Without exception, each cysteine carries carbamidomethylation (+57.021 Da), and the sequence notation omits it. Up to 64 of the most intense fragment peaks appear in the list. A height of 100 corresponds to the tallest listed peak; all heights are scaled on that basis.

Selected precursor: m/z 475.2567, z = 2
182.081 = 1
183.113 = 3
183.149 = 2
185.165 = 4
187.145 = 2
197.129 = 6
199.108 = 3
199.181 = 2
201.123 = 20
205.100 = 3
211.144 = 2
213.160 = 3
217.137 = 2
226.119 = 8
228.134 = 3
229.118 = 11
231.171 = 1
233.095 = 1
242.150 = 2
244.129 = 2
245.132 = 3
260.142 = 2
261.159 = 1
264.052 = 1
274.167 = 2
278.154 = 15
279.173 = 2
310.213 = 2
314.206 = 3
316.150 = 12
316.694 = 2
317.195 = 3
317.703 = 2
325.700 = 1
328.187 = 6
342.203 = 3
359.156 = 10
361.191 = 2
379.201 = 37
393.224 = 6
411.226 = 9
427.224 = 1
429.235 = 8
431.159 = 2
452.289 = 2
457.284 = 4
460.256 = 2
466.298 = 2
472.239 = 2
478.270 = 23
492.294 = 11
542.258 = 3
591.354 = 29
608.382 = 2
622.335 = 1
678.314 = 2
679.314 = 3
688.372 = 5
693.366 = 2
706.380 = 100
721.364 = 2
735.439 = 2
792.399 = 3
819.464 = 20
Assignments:
706.380 → y(6)
379.201 → y(3)
591.354 → y(5)
478.270 → y(4)
819.464 → y(7)
201.123 → internal-VT
278.154 → y(2)
229.118 → internal-LD
359.156 → b(3)
429.235 → internal-DLVT
226.119 → b(2)-H2O
328.187 → internal-DLV
688.372 → y(6)-H2O
185.165 → internal-LV-CO
183.113 → internal-VT-H2O
205.100 → internal-TM-CO
314.206 → internal-LVT
342.203 → internal-LDL
213.160 → internal-LV
361.191 → y(3)-H2O
460.256 → y(4)-H2O
472.239 → b(4)
260.142 → y(2)-H2O
244.129 → b(2)
233.095 → internal-TM
Top candidate: (carb)-SLDLVTMK (prob. 0.99)
PTMs: carbamylation on the N-terminus
Elemental formula: C40H72N10O14S
Calculated monoisotopic mass: 948.4950 Da
Precursor error: +4.0 ppm
Residues whose order the peaks leave open: M7-K8

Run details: Organism(s): Homo sapiens. Conditions of this sample: run type: fraction series; material: cell lysate tryptic digest; method: 2D SCX-RP UHPLC-MS/MS, long gradients; fraction: SCX flow-through. Cleavage enzyme: trypsin. Fragmentation method: HCD.